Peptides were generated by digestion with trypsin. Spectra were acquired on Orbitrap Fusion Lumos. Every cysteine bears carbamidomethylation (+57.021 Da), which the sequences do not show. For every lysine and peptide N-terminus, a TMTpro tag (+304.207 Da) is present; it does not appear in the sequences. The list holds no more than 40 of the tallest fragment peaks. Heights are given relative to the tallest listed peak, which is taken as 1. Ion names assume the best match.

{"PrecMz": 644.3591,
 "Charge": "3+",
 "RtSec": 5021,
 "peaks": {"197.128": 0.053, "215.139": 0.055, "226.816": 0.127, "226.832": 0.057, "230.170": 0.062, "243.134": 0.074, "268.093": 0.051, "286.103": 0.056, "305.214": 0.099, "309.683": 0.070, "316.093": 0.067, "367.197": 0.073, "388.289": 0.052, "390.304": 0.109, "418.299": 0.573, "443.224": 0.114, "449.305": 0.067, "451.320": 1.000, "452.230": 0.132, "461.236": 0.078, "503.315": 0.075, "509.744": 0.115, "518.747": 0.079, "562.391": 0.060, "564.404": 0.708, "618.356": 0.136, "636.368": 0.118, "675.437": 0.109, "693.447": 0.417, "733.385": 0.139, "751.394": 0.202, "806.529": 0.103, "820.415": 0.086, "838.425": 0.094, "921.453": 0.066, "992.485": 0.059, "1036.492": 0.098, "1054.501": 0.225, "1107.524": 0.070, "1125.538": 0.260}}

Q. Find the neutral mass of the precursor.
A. In daltons, 1930.055, from (m/z − 1.00728) × 3.

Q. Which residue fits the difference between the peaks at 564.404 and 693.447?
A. They sit 129.043 apart, and that matches glutamate (E) (residue mass 129.043).

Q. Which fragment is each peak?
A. 451.320 is y1, 564.404 is y2, 693.447 is y3, 806.529 is y4, 418.299 is b1, 636.368 is b2, 751.394 is b3, 838.425 is b4, 1054.501 is b6, 1125.538 is b7, 675.437 is y3-H2O, 618.356 is b2-H2O, 733.385 is b3-H2O, 820.415 is b4-H2O, 1036.492 is b6-H2O, 1107.524 is b7-H2O, 390.304 is a1, 215.139 is internal LE-CO, 243.134 is internal LE, 305.214 is cleaved tag

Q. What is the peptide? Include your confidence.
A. IW[Dioxidation]DSTDALELK
Posterior probability: 90%

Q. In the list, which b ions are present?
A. b1, b2, b3, b4, b6 and b7.

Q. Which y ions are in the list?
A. y1, y2, y3 and y4.

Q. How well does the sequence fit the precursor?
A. That is an error of +0.5 ppm, since the calculated m/z is 644.3588.